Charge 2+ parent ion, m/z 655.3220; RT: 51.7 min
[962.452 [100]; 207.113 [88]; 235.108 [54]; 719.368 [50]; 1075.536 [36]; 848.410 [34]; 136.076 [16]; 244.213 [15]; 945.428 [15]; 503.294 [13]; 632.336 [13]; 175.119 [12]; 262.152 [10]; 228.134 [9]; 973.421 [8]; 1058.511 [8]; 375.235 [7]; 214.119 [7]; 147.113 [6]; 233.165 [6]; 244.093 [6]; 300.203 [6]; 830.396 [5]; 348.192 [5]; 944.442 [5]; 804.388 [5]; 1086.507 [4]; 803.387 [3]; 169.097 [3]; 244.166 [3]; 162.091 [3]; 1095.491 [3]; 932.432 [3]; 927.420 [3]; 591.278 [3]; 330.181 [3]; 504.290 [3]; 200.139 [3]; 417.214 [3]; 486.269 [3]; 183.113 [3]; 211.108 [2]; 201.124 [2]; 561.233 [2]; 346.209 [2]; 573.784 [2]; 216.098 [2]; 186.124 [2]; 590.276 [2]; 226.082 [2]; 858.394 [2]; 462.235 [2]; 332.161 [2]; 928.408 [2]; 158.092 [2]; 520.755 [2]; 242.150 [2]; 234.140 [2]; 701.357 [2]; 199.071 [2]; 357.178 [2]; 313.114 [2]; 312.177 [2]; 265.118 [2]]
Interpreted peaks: [(175.119, "y1 +R"), (262.152, "y2 +S"), (375.235, "y3 +L"), (503.294, "y4 +Q"), (632.336, "y5 +E"), (719.368, "y6 +S"), (848.410, "y7 +E"), (962.452, "y8 +N"), (1075.536, "y9 +I"), (235.108, "b2 +SF"), (348.192, "b3 +I"), (462.235, "b4 +N"), (591.278, "b5 +E"), (158.092, "y1-17"), (486.269, "y4-17"), (701.357, "y6-18"), (830.396, "y7-18"), (944.442, "y8-18"), (945.428, "y8-17"), (1058.511, "y9-17"), (330.181, "b3-18"), (207.113, "a2"), (183.113, "internal LS-18"), (200.139, "internal IN-28"), (201.124, "internal LS"), (216.098, "internal NE-28"), (226.082, "internal NE-18"), (228.134, "internal IN"), (242.150, "internal QL"), (244.093, "internal NE"), (357.178, "internal INE")]
Putative IDs:
- SFINESEQLSR (0.99)
Modifications: none
Chemical formula: C55H88N16O21
Theoretical neutral mass: 1308.6310 Da
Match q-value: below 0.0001
Taxon: Entamoeba histolytica
Precursor neutral mass: 1308.629 Da
Order not shown by the fragments: S1-F2

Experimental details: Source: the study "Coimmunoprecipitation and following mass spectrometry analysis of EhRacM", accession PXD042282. Material from Entamoeba histolytica HM-1:IMSS was analysed. Sample details: strain: HM-1:IMSS; material: trophozoites; genotype: HA-EhRacM overexpression; treatment: DSP crosslinking; medium: BIS medium; extract: anti-HA co-immunoprecipitation eluate. Digestion enzyme: trypsin. The measurements were made on Orbitrap Fusion Lumos.